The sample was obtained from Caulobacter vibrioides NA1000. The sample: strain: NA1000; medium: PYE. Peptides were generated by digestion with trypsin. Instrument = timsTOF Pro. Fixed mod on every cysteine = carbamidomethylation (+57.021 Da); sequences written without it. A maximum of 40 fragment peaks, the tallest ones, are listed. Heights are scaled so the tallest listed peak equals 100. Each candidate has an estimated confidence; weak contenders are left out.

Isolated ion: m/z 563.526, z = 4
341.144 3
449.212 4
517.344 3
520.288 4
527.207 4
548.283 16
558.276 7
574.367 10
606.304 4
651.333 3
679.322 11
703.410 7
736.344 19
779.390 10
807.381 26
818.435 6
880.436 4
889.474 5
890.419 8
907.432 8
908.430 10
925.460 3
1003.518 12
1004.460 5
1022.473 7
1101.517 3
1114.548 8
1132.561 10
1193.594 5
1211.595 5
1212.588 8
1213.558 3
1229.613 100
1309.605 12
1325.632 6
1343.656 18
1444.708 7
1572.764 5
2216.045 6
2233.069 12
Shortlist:
1. YREVMGATNPENADEGTIRK (98%)
Elemental formula: C93H151N29O34S | Matched intensity: 86% | Bond coverage: 14 of 19 | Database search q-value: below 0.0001 | From protein: Nucleoside diphosphate kinase (ndk, B8GW43) | Order taken from the database: Y1-E3, T17-K20
Interpreted peaks: 341.144 -> int. NPE, 449.212 -> b3, 517.344 -> y4, 520.288 -> a4, 527.207 -> int. PENAD, 548.283 -> b4, 558.276 -> y10-NH3^2+, 574.367 -> y5, 606.304 -> y11-H2O^2+, 651.333 -> a5, 679.322 -> b5, 703.410 -> y6, 736.344 -> b6, 779.390 -> a7, 807.381 -> b7, 818.435 -> y7, 880.436 -> a8, 889.474 -> y8, 890.419 -> b8-H2O, 908.430 -> b8, 1003.518 -> y9, 1004.460 -> b9-H2O, 1022.473 -> b9, 1101.517 -> b10-H2O, 1114.548 -> y10-H2O, 1132.561 -> y10, 1211.595 -> y11-H2O, 1212.588 -> y11-NH3, 1229.613 -> y11, 1343.656 -> y12, 1444.708 -> y13, 1572.764 -> y15